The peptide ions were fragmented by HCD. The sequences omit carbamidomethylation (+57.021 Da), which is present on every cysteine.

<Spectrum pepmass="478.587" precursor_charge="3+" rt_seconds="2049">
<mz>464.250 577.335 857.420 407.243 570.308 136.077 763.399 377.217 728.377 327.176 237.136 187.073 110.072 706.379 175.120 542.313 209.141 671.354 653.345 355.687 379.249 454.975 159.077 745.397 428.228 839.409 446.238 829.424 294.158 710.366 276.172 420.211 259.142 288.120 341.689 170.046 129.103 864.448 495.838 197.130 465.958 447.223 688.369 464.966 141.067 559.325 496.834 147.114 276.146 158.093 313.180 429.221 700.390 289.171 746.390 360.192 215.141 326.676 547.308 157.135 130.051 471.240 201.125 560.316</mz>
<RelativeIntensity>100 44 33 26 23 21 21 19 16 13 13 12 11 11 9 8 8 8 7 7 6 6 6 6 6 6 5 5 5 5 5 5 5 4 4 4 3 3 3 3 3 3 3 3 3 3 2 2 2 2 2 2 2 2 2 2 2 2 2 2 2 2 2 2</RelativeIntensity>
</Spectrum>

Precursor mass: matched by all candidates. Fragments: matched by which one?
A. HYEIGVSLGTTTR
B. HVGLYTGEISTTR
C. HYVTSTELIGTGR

HVGLYTGEISTTR, candidate B. The b and y ions that match come to 3 for A, 16 for B and 1 for C.

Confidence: 0.99
Ions assigned: 464.25 [y4], 577.34 [y5], 857.42 [b8], 407.24 [b4], 570.31 [b5], 136.08 [immonium Y], 763.40 [y7], 377.22 [y3], 728.38 [b7], 327.18 [b6-H2O^2+], 237.14 [b2], 187.07 [internal-GE], 110.07 [immonium H], 706.38 [y6], 175.12 [y1], 542.31 [a5], 209.14 [a2], 671.35 [b6], 653.35 [b6-H2O], 355.69 [b7-H2O^2+], 379.25 [a4], 159.08 [internal-TG], 839.41 [b8-H2O], 446.24 [y4-H2O], 829.42 [a8], 294.16 [b3], 710.37 [b7-H2O], 276.17 [y2], 420.21 [b8-H2O^2+], 259.14 [y2-NH3], 288.12 [internal-TGE], 864.45 [y8], 447.22 [y4-NH3], 688.37 [y6-H2O], 141.07 [internal-TG-H2O], 559.33 [y5-H2O], 276.15 [b3-H2O], 158.09 [y1-NH3], 289.17 [y5^2+], 360.19 [y3-NH3], 201.13 [internal-IS]